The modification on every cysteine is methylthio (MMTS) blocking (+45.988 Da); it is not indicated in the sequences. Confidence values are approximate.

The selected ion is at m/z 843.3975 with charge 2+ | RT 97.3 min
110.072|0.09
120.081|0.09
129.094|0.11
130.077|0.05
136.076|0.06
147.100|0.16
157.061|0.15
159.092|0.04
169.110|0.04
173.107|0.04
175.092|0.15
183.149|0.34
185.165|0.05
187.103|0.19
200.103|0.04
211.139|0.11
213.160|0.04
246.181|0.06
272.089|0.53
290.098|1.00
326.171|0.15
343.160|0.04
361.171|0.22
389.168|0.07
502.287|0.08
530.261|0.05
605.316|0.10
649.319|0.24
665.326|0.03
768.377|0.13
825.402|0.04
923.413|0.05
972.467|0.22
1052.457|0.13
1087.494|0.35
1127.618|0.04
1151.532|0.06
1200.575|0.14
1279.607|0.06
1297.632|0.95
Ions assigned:
- 246.181: y2
- 605.316: y5
- 768.377: y6
- 972.467: y8
- 1087.494: y9
- 1200.575: y10
- 1297.632: y11
- 649.319: y11++
- 290.098: b3
- 389.168: b4
- 157.061: b2-H2O
- 272.089: b3-H2O
- 361.171: a4
- 326.171: int(PID)
- 530.261: int(PIDGF)
- 120.081: imm(F)
- 136.076: imm(Y)
Peptide call: SSDVPIDGFYTEEVK
Certainty: 0.99
Modifications: none | Molecular formula: C75H112N16O28 | Theoretical neutral mass: 1684.7832 Da | Share of listed intensity explained: 70% | Backbone bonds with an ion: 8 of 14 | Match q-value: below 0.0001 | Neutral mass: 1684.780 Da

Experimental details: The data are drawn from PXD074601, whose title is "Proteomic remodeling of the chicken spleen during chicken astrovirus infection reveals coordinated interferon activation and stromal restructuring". The analysed material came from Gallus gallus. Sample details: strain: specific-pathogen-free White Leghorn; material: spleen; time: 4 days post-infection. Peptides were generated by digestion with trypsin. Mass spectrometer: Q Exactive.